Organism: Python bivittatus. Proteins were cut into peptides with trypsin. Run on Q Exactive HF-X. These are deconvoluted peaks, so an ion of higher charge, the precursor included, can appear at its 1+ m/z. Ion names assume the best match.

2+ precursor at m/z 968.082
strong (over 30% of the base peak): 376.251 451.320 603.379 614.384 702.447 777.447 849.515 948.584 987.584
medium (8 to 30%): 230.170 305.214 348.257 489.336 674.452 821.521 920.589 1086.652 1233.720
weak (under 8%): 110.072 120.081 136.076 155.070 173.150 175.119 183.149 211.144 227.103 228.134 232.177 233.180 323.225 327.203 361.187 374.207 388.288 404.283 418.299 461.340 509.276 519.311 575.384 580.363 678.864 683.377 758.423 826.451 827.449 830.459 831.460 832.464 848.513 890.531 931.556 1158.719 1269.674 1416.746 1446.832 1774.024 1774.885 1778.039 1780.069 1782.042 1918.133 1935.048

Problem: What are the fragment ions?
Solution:
  120.081 imm. F
  136.076 imm. Y
  183.149 internal PI-CO
  211.144 internal PI
  228.134 internal IN
  305.214 intact tag
  327.203 internal INV
  348.257 a1
  361.187 internal NVF
  374.207 internal PIY
  376.251 b1
  451.320 y1
  461.340 a2
  489.336 b2
  575.384 a3
  603.379 b3
  614.384 y2
  674.452 a4
  702.447 b4
  777.447 y3
  821.521 a5
  849.515 b5
  890.531 y4
  920.589 a6
  931.556 b6-NH3
  948.584 b6
  987.584 y5
  1086.652 y6
  1158.719 b8
  1233.720 y7
  1446.832 y9

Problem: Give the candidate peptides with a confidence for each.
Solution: (tmtpro)-AINVFVPIYYK(tmtpro) (0.99)

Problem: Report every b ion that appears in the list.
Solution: b1, b2, b3, b4, b5, b6 and b8.